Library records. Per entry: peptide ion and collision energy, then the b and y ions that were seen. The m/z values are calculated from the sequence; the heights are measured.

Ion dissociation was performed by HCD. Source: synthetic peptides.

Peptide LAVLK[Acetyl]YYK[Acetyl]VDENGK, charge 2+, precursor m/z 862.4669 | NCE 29
284.197 <999> (b(3))
1157.547 <619> (y(9))
185.128 <559> (b(2))
994.484 <350> (y(8))
1327.653 <340> (y(10))
831.421 <320> (y(7))
397.281 <200> (b(4))
567.386 <180> (b(5))
730.450 <150> (b(6))
1440.737 <150> (y(11))
447.260 <140> (b(7)^2)
893.513 <70> (b(7))
147.113 <60> (y(1))

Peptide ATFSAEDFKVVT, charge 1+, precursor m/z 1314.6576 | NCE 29
1096.531 <999> (b(10))
1195.599 <549> (b(11))
722.299 <310> (b(7))
869.368 <210> (b(8))
997.463 <170> (b(9))
446.297 <130> (y(4))
593.366 <110> (y(5))
607.272 <80> (b(6))
407.193 <60> (b(4))
478.230 <60> (b(5))
708.393 <40> (y(6))
837.435 <30> (y(7))
995.504 <20> (y(9))
1142.573 <20> (y(10))
320.160 <10> (b(3))
908.472 <10> (y(8))

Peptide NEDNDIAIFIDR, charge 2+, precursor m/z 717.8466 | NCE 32
734.420 <999> (y(6))
550.298 <669> (y(4))
1191.600 <450> (y(10))
663.382 <400> (y(5))
847.504 <390> (y(7))
175.119 <320> (y(1))
244.093 <320> (b(2))
1076.573 <270> (y(9))
962.531 <210> (y(8))
403.230 <140> (y(3))
290.146 <130> (y(2))
588.190 <120> (b(5))
359.120 <110> (b(3))
473.163 <30> (b(4))
701.274 <20> (b(6))
772.311 <20> (b(7))
1320.643 <10> (y(11))

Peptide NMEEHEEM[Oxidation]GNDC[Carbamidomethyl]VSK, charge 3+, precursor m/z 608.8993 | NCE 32
790.304 <999> (y(13)^2)
234.145 <949> (y(2))
779.335 <869> (y(7))
661.261 <589> (y(11)^2)
608.271 <539> (y(5))
493.244 <440> (y(4))
855.824 <360> (y(14)^2)
725.782 <350> (y(12)^2)
147.113 <320> (y(1))
246.091 <310> (b(2))
722.314 <260> (y(6))
926.371 <230> (y(8))
333.213 <190> (y(3))
1055.413 <190> (y(9))
1184.456 <180> (y(10))
375.133 <130> (b(3))
463.689 <90> (y(8)^2)
899.320 <80> (b(7))
770.277 <40> (b(6))

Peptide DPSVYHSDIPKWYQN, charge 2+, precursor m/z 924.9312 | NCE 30
1014.453 <999> (b(9))
835.410 <859> (y(6))
867.418 <709> (y(14)^2)
901.369 <529> (b(8))
261.119 <440> (y(2))
1150.553 <340> (y(9))
1287.612 <330> (y(10))
699.310 <310> (b(6))
300.119 <300> (b(3))
786.342 <290> (b(7))
424.183 <280> (y(3))
858.904 <280> (b(14)^2)
1450.675 <240> (y(11))
562.251 <210> (b(5))
644.309 <210> (y(10)^2)
948.494 <160> (y(7))
713.344 <140> (b(12)^2)
399.187 <130> (b(4))

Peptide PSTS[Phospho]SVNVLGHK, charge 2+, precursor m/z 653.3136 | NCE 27
341.193 <999> (y(3))
667.389 <969> (y(6))
454.277 <819> (y(4))
185.092 <789> (b(2))
853.489 <609> (y(8))
766.457 <529> (y(7))
147.113 <430> (y(1))
852.350 <390> (b(8))
1020.487 <360> (y(9))
1208.567 <360> (y(11))
284.172 <320> (y(2))
1121.535 <310> (y(10))
553.346 <240> (y(5))
561.271 <240> (y(10)^2)
286.140 <230> (b(3))
580.261 <230> (b(11)^2)
965.434 <150> (b(9))

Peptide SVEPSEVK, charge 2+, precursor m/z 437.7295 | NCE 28
559.309 <999> (y(5))
187.108 <819> (b(2))
688.351 <669> (y(6))
246.181 <190> (y(2))
316.150 <130> (b(3))
413.203 <120> (b(4))
462.256 <120> (y(4))
147.113 <80> (y(1))
280.158 <60> (y(5)^2)
375.224 <50> (y(3))

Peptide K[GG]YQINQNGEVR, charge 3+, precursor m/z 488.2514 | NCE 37
274.187 <999> (y(2))
534.267 <909> (b(3))
460.251 <769> (y(4))
574.294 <639> (y(5))
175.119 <609> (y(1))
406.208 <390> (b(2))
136.074 <350> (imm Y)
702.353 <290> (y(6))
647.351 <260> (b(4))
816.396 <170> (y(7))
403.230 <90> (y(3))
761.394 <60> (b(5))
267.637 <30> (b(3)^2)
445.230 <20> (b(6)^2)

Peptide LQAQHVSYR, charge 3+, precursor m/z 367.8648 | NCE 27
331.174 <999> (y(5)^2)
425.214 <978> (y(3))
661.342 <853> (y(5))
524.283 <812> (y(4))
430.722 <666> (y(7)^2)
242.150 <187> (b(2))
494.752 <187> (y(8)^2)
789.400 <187> (y(6))
175.119 <166> (y(1))
338.182 <104> (y(2))
395.204 <83> (y(6)^2)
289.656 <42> (b(5)^2)
578.305 <42> (b(5))
860.437 <42> (y(7))

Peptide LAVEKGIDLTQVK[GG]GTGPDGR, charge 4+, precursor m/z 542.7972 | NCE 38
659.311 <999> (y(7))
232.140 <519> (y(2))
501.242 <370> (y(5))
901.449 <340> (y(8))
185.128 <300> (b(2))
602.289 <220> (y(6))
444.220 <170> (y(4))
826.467 <140> (b(8))
1000.517 <130> (y(9))
451.228 <90> (y(8)^2)
347.167 <80> (y(3))
222.614 <60> (y(4)^2)
598.356 <60> (b(6))
175.119 <50> (y(1))
500.762 <50> (y(9)^2)
755.435 <40> (b(13)^2)
939.551 <40> (b(9))
1128.576 <40> (y(10))
284.197 <30> (b(3))
413.239 <30> (b(4))
878.471 <30> (y(16)^2)
251.124 <20> (y(5)^2)
1229.623 <20> (y(11))
615.315 <10> (y(11)^2)
814.424 <10> (y(15)^2)
1040.599 <10> (b(10))
1168.657 <10> (b(11))

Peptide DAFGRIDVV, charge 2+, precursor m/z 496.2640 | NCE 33
775.373 <999> (b(7))
805.457 <789> (y(7))
658.388 <539> (y(6))
118.086 <280> (y(1))
187.071 <210> (b(2))
874.442 <190> (b(8))
660.346 <120> (b(6))
217.155 <70> (y(2))
547.262 <70> (b(5))
601.367 <20> (y(5))
334.140 <10> (b(3))
403.232 <10> (y(7)^2)

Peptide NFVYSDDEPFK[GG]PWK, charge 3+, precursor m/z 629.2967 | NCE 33
430.245 <999> (y(3))
916.504 <889> (y(6))
262.119 <470> (b(2))
361.187 <430> (b(3))
458.756 <410> (y(6)^2)
672.383 <270> (y(4))
147.113 <200> (y(1))
819.451 <190> (y(5))
1362.632 <180> (y(10))
333.192 <170> (y(2))
1045.547 <100> (y(7))
1160.573 <100> (y(8))
1275.600 <80> (y(9))
763.352 <40> (y(11)^2)
681.820 <30> (y(10)^2)

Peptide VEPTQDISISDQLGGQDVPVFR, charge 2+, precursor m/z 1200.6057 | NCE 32
518.309 <999> (y(4))
1417.707 <759> (y(13))
974.505 <529> (y(9))
1617.823 <470> (y(15))
617.377 <450> (y(5))
555.277 <330> (b(5))
1215.648 <240> (y(11))
1087.589 <200> (y(10))
1330.675 <160> (y(12))
322.187 <150> (y(2))
1530.791 <150> (y(14))
175.119 <140> (y(1))
917.484 <140> (y(8))
1086.550 <120> (y(20)^2)
1845.934 <120> (y(17))
1730.907 <100> (y(16))
732.404 <70> (y(6))
783.388 <70> (b(7))